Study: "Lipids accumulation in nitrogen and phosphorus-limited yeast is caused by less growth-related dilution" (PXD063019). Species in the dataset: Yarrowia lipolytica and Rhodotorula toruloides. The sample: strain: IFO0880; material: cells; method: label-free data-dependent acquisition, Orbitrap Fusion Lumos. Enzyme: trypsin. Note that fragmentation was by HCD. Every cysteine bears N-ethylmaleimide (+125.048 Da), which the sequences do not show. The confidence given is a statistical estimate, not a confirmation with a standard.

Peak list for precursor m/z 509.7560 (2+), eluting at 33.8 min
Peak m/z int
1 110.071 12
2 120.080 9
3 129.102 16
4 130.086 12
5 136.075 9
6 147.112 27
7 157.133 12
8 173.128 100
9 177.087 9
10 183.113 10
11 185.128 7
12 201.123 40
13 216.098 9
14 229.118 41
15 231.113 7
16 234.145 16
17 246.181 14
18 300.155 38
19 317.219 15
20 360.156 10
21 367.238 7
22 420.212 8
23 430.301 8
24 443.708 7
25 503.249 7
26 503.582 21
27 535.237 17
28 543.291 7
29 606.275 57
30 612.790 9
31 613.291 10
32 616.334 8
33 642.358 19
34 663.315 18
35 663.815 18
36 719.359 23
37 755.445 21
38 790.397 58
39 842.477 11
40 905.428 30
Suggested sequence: LDALADADSK
Conf.: very strong, 99%
Mods: none; Calculated mass: 1017.4979 Da; Mass error: -0.4 ppm; Intensity explained: 51%; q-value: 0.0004; Precursor neutral mass: 1017.497 Da
Peak assignments: 129.102 y1-H2O; 130.086 y1-NH3; 147.112 y1; 157.133 AL-CO internal; 185.128 AL internal; 201.123 a2; 229.118 b2; 234.145 y2; 300.155 b3; 420.212 y4; 535.237 y5; 606.275 y6; 719.359 y7; 790.397 y8; 905.428 y9